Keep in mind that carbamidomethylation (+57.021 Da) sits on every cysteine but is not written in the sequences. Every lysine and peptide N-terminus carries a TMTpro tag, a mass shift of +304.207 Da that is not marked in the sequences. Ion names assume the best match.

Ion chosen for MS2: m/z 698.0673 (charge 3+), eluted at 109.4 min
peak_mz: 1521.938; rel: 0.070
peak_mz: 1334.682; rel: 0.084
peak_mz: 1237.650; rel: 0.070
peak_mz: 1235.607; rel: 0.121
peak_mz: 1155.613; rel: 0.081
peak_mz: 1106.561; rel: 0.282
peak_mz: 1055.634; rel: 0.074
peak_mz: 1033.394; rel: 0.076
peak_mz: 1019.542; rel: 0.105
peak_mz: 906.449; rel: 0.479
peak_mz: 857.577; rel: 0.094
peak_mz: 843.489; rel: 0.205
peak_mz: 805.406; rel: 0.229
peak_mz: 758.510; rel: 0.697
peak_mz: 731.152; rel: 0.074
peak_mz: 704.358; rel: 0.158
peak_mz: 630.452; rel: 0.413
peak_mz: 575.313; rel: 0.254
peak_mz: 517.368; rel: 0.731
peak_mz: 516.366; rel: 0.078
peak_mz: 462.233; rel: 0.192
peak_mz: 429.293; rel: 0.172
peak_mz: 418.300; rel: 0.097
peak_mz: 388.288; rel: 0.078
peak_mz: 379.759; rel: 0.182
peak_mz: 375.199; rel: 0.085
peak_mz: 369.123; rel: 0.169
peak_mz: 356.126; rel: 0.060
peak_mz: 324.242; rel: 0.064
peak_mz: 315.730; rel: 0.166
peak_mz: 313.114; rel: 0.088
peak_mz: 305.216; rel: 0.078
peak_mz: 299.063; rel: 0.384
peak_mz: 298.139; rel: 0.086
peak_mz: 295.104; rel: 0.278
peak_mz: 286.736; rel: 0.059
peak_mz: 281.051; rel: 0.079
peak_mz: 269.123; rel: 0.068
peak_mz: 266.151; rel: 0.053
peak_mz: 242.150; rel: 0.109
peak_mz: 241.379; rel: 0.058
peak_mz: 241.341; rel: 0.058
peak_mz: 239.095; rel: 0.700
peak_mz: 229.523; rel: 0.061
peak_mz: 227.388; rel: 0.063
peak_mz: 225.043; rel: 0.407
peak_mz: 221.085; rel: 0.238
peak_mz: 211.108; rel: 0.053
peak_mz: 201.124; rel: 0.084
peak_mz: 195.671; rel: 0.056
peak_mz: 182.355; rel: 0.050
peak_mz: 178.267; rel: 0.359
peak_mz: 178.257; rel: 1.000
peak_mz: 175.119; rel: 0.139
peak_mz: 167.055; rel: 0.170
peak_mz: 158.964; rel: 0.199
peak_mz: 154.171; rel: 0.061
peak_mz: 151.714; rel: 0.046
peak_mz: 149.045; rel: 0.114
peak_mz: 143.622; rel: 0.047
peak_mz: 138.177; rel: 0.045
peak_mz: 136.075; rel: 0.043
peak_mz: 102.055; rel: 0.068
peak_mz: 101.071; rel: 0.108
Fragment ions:
m/z 175.119: y1
m/z 375.199: y3
m/z 462.233: y4
m/z 575.313: y5
m/z 704.358: y6
m/z 805.406: y7
m/z 906.449: y8
m/z 1019.542: y9
m/z 1106.561: y10
m/z 1235.607: y11
m/z 1334.682: y12
m/z 418.300: b1
m/z 517.368: b2
m/z 630.452: b3
m/z 758.510: b4
m/z 857.577: b5
m/z 1055.634: b7-H2O
m/z 101.071: Imm-Q
m/z 102.055: Imm-E
m/z 305.216: whole tag
Candidates: {"LVLQVESLTTELSAER": "secure"}
PTMs: only the fixed ones; Mass error: +2.5 ppm; Share of listed intensity explained: 40%; Bond coverage: 14 of 15; Protein's organism: Mus musculus; Neutral mass: 2091.180 Da; Residues whose order the peaks leave open: A14-E15

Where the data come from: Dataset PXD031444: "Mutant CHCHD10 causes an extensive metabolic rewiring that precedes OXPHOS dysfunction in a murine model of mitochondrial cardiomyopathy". Sample origin: Mus musculus. Sample details: material: heart. The peptides result from digestion with trypsin. Acquired on Orbitrap Fusion Lumos with HCD.